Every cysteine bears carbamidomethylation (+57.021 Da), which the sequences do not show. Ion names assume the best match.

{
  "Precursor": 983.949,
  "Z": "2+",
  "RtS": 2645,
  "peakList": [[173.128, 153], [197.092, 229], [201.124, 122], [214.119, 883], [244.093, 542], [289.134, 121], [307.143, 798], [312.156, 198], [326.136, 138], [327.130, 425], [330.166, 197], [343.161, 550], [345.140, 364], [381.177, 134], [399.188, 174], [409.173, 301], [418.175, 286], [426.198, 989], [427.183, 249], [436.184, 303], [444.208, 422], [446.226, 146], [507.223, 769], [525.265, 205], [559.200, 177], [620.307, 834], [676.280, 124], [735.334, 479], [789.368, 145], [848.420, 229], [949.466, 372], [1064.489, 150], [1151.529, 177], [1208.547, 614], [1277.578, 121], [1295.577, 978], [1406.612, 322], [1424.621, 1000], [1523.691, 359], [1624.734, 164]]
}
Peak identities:
y2 +CK	307.143
y3 +E	436.184
y4 +A	507.223
y5 +L	620.307
y6 +D	735.334
y7 +L	848.420
y8 +T	949.466
y9 +D	1064.489
y10 +S	1151.529
y11 +G	1208.547
y12 +S	1295.577
y13 +E	1424.621
y14 +V	1523.691
y15 +T	1624.734
b2 +VN	214.119
b3 +E	343.161
b4 +T	444.208
y2-H2O	289.134
y3-H2O	418.175
y12-H2O	1277.578
y13-H2O	1406.612
b2-NH3	197.092
b3-NH3	326.136
b4-H2O	426.198
b4-NH3	427.183
b5-H2O	525.265
internal-TV-CO	173.128
internal-TV	201.124
internal-NE	244.093
internal-ETV-H2O	312.156
internal-NET-H2O	327.130
internal-ETV	330.166
internal-NET	345.140
Assignment: VNETVESGSDTLDLAECK
Assignment confidence: confident, 99%
Could also be: -
Mods: only the fixed ones | Molecular formula: C79H131N21O35S | Matched intensity: 92% | Bond coverage: 15 of 17 | Source protein: Leucine-rich repeat-containing protein 20 (LRRC20, Q8TCA0) | Residues: 16-33 | Measured neutral mass: 1965.883 Da

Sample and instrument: The origin of the sample is Homo sapiens. Recorded for this sample: clinical group: histologically normal; time: adult; material: CD4+ T cells; extract: basic reversed-phase peptide fractionation; method: basic reversed-phase fractionation, LTQ Orbitrap Elite; fraction: 10. Protease used: trypsin. How were the ions fragmented? By HCD.